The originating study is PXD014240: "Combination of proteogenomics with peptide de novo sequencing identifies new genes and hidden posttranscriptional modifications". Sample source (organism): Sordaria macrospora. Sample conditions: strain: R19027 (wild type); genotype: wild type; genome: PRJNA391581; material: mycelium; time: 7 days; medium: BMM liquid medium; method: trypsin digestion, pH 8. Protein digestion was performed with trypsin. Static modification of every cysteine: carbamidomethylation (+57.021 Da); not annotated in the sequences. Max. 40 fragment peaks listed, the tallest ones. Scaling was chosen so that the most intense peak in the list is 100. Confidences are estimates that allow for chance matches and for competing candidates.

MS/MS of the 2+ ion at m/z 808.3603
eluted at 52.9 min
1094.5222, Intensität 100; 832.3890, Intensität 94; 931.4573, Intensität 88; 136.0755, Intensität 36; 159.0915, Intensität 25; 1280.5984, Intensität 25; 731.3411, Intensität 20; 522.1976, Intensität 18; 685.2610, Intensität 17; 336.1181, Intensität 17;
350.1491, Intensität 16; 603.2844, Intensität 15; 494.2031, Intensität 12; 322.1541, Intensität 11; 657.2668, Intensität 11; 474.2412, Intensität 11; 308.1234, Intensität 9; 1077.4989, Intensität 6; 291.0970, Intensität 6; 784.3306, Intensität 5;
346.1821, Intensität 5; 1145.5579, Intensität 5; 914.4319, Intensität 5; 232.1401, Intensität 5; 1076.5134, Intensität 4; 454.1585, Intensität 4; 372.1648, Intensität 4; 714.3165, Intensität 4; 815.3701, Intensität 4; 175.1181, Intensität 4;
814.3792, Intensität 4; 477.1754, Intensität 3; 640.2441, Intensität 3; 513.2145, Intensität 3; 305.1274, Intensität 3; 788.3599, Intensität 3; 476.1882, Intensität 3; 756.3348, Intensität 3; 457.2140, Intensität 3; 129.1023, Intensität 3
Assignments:
y9	1094.52
y7	832.39
y8	931.46
imm(Y)	136.08
imm(W)	159.09
y10	1280.60
y6	731.34
b4	522.20
b5	685.26
b3	336.12
int(YW)	350.15
y5	603.28
a4	494.20
int(YW-CO)	322.15
a5	657.27
y4	474.24
a3	308.12
y9-NH3	1077.50
b6	784.33
y3	346.18
y8-NH3	914.43
y2	232.14
y9-H2O	1076.51
y6-NH3	714.32
y7-NH3	815.37
y1	175.12
y7-H2O	814.38
int(YWY)	513.21
a6	756.33
y4-NH3	457.21
Proposed sequence: N(deam)GYWYVTQEQNGR
Confidence in the match: firm
Modified residues: deamidation on N1
Molecular formula: C71H98N20O24
Source protein: AAR2 protein (SMACR_02118, A0A8S8ZG97)
Residues the ladder does not order: N1-Y3